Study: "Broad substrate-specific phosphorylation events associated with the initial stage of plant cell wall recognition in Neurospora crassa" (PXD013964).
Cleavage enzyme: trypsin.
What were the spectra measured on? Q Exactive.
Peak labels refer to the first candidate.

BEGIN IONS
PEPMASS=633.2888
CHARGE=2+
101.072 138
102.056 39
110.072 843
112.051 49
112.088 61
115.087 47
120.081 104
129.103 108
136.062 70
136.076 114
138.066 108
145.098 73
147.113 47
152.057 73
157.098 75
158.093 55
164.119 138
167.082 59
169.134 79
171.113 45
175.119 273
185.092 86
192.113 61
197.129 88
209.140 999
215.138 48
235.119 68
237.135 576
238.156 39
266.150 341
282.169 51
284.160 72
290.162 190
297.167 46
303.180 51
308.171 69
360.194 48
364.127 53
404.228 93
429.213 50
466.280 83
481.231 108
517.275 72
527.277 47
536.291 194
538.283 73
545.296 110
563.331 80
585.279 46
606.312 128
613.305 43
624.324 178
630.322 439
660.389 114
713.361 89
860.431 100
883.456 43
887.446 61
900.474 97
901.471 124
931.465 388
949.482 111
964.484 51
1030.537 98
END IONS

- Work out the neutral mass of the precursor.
  The expression (m/z − 1.00728) × 2 evaluates to 1264.563 Da.

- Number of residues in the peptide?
  The peptide is 10 residues long.

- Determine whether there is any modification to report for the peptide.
  Yes (phosphorylation on T5).

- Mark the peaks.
  y1 +R at 175.119; y2 +Q at 303.180; y3 +T at 404.228; y5 +PE at 630.322; b2 +HV at 237.135; b3 +A at 308.171; y1-NH3 at 158.093; y5-NH3 at 613.305; y6-H3PO4 at 713.361; y7-H3PO4 at 860.431; y8-H3PO4 at 931.465; y9-H3PO4 at 1030.537; b3-H2O at 290.162; b5-H3PO4 at 538.283; a2 at 209.140; int(VA) at 171.113; immonium Q at 101.072; immonium E at 102.056; immonium H at 110.072; immonium R-NH3 at 112.088; immonium F at 120.081

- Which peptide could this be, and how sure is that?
  HVAFT(ph)PETQR (0.99)

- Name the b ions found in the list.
  b2 and b3.

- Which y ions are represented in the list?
  y1, y2, y3 and y5.

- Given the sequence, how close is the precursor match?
  Calculation gives m/z 633.2874, hence an error of +2.3 ppm.

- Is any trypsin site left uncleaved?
  None were missed.